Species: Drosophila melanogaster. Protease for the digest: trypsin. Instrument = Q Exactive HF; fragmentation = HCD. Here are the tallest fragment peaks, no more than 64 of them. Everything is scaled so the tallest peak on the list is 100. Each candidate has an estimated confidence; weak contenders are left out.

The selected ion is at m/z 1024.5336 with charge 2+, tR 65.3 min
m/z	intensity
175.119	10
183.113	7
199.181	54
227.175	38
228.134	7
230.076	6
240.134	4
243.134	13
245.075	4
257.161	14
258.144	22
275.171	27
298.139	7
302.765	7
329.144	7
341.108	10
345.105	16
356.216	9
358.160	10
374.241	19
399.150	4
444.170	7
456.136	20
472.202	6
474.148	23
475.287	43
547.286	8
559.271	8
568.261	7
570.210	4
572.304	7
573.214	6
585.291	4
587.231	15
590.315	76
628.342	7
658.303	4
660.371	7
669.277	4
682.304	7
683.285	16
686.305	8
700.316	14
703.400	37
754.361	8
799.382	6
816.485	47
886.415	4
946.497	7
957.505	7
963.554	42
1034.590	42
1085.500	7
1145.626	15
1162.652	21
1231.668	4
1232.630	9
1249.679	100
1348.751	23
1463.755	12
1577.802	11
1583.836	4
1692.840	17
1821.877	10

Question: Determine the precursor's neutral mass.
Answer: With 1.00728 as the proton mass, (m/z − 1.00728) × 2 = 2047.053 Da.

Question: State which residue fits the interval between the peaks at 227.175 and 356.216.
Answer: A gap of 129.041 fits glutamate (E), residue mass 129.043.

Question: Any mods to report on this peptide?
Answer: None to report.

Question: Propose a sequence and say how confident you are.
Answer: ILEDNDVSQAFLIDTVQK [99%]

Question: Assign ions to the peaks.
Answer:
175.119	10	?
183.113	7	?
199.181	54	a2
227.175	38	b2
228.134	7	int VQ
230.076	6	int DN
240.134	4	?
243.134	13	int LE
245.075	4	int ED
257.161	14	y2-H2O
258.144	22	y2-NH3
275.171	27	y2
298.139	7	?
302.765	7	?
329.144	7	int NDV
341.108	10	?
345.105	16	int DND
356.216	9	b3
358.160	10	int LED
374.241	19	y3
399.150	4	?
444.170	7	int DNDV
456.136	20	?
472.202	6	int LEDN
474.148	23	int EDND
475.287	43	y4
547.286	8	?
559.271	8	?
568.261	7	b5-NH3
570.210	4	?
572.304	7	y5-H2O
573.214	6	?
585.291	4	b5
587.231	15	?
590.315	76	y5
628.342	7	?
658.303	4	?
660.371	7	?
669.277	4	?
682.304	7	b6-H2O
683.285	16	b6-NH3
686.305	8	?
700.316	14	b6
703.400	37	y6
754.361	8	?
799.382	6	b7
816.485	47	y7
886.415	4	b8
946.497	7	?
957.505	7	?
963.554	42	y8
1034.590	42	y9
1085.500	7	b10
1145.626	15	y10-NH3
1162.652	21	y10
1231.668	4	y11-H2O
1232.630	9	?
1249.679	100	y11
1348.751	23	y12
1463.755	12	y13
1577.802	11	y14
1583.836	4	?
1692.840	17	y15
1821.877	10	y16

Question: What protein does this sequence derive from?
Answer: Apolipoprotein D (NLaz, M9PBN2), residues 172 to 189.

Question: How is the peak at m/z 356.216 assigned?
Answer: Ion b3 is the peak at m/z 356.216: the first 3 residues (ILE), charge 1+.

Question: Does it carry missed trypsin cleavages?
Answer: No site was missed.

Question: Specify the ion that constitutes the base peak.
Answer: Assignment for m/z 1249.679: y11, i.e. the last 11 residues (SQAFLIDTVQK), charge 1+.